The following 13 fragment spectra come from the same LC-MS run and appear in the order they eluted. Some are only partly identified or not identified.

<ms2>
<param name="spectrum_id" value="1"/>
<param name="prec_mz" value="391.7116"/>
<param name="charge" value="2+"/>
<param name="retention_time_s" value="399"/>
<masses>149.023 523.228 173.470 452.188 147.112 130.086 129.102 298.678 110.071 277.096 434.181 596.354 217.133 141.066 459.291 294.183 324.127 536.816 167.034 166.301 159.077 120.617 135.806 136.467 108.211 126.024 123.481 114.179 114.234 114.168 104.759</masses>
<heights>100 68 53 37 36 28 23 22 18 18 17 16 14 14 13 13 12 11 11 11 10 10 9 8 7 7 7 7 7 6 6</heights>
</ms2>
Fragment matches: 523.228 (b5), 452.188 (b4), 147.112 (y1), 130.086 (y1-NH3), 129.102 (y1-H2O), 298.678 (y5 2+), 110.071 (imm H), 434.181 (b4-H2O), 596.354 (y5), 459.291 (y4), 324.127 (b3), 159.077 (a2)
Hits:
1. ADHQAIK, 0.80

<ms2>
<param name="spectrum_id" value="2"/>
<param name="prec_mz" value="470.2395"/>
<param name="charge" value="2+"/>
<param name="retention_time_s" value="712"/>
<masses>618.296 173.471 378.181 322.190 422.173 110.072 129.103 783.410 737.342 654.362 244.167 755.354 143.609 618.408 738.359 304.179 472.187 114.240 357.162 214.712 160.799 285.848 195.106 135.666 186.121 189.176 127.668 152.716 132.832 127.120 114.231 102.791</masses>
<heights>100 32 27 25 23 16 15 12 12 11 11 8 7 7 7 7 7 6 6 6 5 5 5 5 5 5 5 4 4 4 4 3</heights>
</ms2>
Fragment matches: 618.296 (y5), 378.181 (y6 2+), 322.190 (b3), 422.173 (y3), 110.072 (imm H), 129.103 (y1-H2O), 737.342 (y6-H2O), 755.354 (y6), 304.179 (b3-H2O), 472.187 (internal-PVC[Carbamidomethyl]D), 357.162 (internal-PVC[Carbamidomethyl])
Hits:
1. ALHPVC[Carbamidomethyl]DK, 0.60

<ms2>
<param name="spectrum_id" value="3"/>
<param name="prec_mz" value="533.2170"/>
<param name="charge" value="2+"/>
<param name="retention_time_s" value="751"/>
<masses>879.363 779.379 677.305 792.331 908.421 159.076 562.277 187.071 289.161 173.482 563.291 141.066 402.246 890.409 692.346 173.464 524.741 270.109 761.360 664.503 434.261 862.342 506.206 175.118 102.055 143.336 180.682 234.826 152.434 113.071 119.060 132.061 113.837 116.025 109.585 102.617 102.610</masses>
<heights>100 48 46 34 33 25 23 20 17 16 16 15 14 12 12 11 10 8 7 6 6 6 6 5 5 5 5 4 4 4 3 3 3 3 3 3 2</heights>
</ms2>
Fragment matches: 879.363 (y7), 677.305 (y5), 792.331 (y6), 159.076 (a2), 562.277 (y4), 187.071 (b2), 289.161 (y2), 402.246 (y3), 862.342 (y7-NH3), 175.118 (y1), 102.055 (imm E)
Hits:
1. GESDDC[Carbamidomethyl]INR, 0.99
Further peaks fit a co-eluting peptide: GTESEESISK (2+), giving 434.261 (y4), 692.346 (y6), 779.379 (y7), 908.421 (y8)

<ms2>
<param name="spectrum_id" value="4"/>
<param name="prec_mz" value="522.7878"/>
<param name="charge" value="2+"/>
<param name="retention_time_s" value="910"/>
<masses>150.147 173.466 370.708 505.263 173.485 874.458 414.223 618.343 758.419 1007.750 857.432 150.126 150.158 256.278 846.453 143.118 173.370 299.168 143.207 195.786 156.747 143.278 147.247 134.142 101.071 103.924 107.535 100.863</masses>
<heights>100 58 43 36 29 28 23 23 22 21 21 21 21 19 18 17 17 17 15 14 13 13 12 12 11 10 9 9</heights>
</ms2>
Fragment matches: 505.263 (y4), 874.458 (y7), 618.343 (y5), 857.432 (y7-NH3), 143.118 (a2), 299.168 (b3), 101.071 (imm Q)
Hits:
1. AVQQITQEK, 0.85

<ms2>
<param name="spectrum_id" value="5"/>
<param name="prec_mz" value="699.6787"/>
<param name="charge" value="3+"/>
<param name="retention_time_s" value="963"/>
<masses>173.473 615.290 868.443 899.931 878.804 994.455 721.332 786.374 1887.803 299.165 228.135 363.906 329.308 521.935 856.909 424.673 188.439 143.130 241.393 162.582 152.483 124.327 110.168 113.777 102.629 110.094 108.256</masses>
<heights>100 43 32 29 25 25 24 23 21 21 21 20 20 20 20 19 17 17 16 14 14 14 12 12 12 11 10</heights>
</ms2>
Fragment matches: 615.290 (y13 2+), 868.443 (b10), 899.931 (y19 2+), 721.332 (y15 2+), 228.135 (b3)
Hits:
1. VGAASAAKPDVHGAADDSATASK, 0.60

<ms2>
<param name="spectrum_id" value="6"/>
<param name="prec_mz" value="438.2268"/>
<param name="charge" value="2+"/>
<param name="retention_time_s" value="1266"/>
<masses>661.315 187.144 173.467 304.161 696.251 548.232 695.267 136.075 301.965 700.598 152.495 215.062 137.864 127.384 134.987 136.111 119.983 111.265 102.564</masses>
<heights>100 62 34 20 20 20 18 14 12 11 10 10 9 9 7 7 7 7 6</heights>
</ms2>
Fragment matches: 661.315 (y5), 187.144 (a2), 304.161 (y2), 548.232 (y4)
Hits:
1. TILEDER, 0.70

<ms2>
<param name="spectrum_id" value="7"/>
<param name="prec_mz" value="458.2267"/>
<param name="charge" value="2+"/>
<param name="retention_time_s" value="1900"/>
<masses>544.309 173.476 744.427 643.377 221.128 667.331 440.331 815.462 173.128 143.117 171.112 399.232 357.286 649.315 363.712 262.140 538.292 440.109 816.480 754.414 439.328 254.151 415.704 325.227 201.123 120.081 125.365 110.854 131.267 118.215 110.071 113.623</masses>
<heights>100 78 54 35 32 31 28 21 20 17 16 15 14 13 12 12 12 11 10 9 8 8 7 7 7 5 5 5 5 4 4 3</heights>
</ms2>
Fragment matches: 221.128 (a2), 667.331 (y5), 649.315 (y5-H2O), 262.140 (y2), 538.292 (y4), 120.081 (imm F)
Hits:
1. TFEYLDK, 0.60

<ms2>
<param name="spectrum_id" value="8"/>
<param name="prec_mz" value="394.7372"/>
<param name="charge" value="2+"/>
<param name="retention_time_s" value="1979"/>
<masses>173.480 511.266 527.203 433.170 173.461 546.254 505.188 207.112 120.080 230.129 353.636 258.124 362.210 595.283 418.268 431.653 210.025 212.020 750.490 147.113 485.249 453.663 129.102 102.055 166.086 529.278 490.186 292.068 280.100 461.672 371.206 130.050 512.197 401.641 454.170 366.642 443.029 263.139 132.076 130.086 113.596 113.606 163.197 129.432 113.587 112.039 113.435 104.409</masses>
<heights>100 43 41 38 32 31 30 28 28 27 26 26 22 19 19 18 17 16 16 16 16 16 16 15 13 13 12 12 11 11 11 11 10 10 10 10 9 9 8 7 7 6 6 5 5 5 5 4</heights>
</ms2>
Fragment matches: none made
Hits: no peptide assigned

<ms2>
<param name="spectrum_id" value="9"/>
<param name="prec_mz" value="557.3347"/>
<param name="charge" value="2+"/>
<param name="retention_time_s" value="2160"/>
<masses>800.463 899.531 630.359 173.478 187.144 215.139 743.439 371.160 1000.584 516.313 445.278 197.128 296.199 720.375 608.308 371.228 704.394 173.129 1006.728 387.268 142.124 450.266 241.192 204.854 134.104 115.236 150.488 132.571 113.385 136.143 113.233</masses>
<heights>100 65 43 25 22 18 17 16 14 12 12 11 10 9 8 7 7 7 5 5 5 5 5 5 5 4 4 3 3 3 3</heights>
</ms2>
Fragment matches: 800.463 (y7), 899.531 (y8), 187.144 (a2), 215.139 (b2), 1000.584 (y9), 197.128 (b2-H2O), 296.199 (b3-H2O), 450.266 (y8 2+)
Hits:
1. LTVPLSSIQR, 0.70

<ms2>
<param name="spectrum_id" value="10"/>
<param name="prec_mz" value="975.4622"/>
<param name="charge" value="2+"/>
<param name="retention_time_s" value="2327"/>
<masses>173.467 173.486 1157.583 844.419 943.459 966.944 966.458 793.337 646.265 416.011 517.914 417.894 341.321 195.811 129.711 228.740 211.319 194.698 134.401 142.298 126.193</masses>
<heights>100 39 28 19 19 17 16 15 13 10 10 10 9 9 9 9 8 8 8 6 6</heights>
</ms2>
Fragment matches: 1157.583 (y11), 844.419 (y15 2+), 943.459 (precursor-CH4SO 2+), 966.944 (precursor-NH3 2+), 966.458 (precursor-H2O 2+), 793.337 (b6), 646.265 (b5)
Hits:
1. FDHVM[Oxidation]FPSQGIQTDGVR, 0.60

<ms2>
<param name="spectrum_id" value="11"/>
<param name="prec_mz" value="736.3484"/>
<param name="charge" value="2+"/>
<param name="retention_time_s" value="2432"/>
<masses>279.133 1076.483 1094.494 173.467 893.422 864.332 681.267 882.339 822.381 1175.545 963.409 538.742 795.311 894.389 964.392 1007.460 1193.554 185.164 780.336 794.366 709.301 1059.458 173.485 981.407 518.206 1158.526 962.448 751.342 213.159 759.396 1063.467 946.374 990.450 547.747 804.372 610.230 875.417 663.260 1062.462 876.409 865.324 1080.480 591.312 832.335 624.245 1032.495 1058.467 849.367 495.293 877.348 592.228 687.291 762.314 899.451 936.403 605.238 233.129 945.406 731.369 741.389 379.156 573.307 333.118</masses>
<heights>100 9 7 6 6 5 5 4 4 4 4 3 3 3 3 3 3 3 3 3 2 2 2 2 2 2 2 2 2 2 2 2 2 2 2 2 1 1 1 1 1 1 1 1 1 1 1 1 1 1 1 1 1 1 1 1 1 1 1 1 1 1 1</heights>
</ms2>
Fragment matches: none made
Hits: unknown

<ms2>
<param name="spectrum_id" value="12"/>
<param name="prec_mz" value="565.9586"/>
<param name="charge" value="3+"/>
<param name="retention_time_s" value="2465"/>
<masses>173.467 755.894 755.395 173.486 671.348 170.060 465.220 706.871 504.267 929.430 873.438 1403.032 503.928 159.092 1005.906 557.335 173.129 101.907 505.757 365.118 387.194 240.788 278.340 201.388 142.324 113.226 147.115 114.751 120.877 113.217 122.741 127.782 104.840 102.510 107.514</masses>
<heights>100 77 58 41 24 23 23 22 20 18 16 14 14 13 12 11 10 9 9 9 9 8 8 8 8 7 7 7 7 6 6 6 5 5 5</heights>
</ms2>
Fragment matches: 755.894 (y13 2+ M+1), 755.395 (y13 2+), 671.348 (y11 2+), 706.871 (y12 2+), 873.438 (y7), 159.092 (imm W), 505.757 (y8 2+), 147.115 (y1)
Hits:
1. WPAFAIHDVQQQQK, 0.90

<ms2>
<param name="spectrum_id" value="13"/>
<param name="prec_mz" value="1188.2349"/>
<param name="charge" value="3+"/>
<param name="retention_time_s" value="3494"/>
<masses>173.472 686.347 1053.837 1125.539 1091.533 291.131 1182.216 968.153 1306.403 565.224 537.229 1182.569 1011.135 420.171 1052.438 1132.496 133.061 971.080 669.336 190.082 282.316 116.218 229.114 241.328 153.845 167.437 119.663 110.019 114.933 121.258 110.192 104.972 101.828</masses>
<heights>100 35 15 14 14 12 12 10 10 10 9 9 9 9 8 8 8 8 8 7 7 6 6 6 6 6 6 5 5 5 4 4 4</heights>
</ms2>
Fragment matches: none made
Hits: unidentified

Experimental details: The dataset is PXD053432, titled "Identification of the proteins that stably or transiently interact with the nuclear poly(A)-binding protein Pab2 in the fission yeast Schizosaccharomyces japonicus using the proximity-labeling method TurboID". The sample is from Schizosaccharomyces japonicus. Recorded for this sample: material: vegetative cells; genotype: parental strain (untagged); treatment: no bait (parental control); extract: streptavidin enrichment of biotinylated proteins. Digestion: trypsin. Instrument and fragmentation method: Orbitrap Fusion, HCD.